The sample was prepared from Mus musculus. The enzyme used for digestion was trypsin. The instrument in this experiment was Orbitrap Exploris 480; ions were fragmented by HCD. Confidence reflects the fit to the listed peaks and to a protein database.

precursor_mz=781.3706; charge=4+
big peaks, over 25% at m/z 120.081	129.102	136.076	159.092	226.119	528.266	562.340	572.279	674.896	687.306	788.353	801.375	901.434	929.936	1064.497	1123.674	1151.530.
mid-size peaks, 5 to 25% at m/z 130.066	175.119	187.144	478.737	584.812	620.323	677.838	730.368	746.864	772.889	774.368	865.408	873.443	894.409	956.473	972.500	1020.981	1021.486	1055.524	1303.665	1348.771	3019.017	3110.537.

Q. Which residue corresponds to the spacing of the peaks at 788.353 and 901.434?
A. A difference of 113.081 is observed; it matches leucine or isoleucine (L/I), residue mass 113.084.

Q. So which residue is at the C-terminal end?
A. R = arginine.

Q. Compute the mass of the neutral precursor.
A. Neutral mass: 3121.453 Da; formula: (m/z − 1.00728) × 4.

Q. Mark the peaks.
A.
136.076 immonium Y
159.092 immonium W
175.119 y1
478.737 b8++
528.266 b9++
572.279 y5
584.812 b10++
620.323 b11++
677.838 b12++
687.306 y6
730.368 b6
788.353 y7
801.375 b14++
894.409 b15++
901.434 y8
929.936 b16++
956.473 b8
1020.981 b18-H2O++
1021.486 b18-NH3++
1055.524 b9
1064.497 y9
1151.530 y10

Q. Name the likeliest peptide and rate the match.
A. LLHHNDPEVLADSC[Carbamidomethyl]WAISYLTDGPNER (confidence 0.99)

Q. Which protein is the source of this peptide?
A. Importin subunit alpha-1 (Kpna2, P52293), residues 259 to 285.

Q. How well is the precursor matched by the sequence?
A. The m/z should be 781.3714 in theory, so the error is -1.0 ppm.

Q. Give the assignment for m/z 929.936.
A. m/z 929.936 = b16++; the first 16 residues (LLHHNDPEVLADSCWA), charge 2+.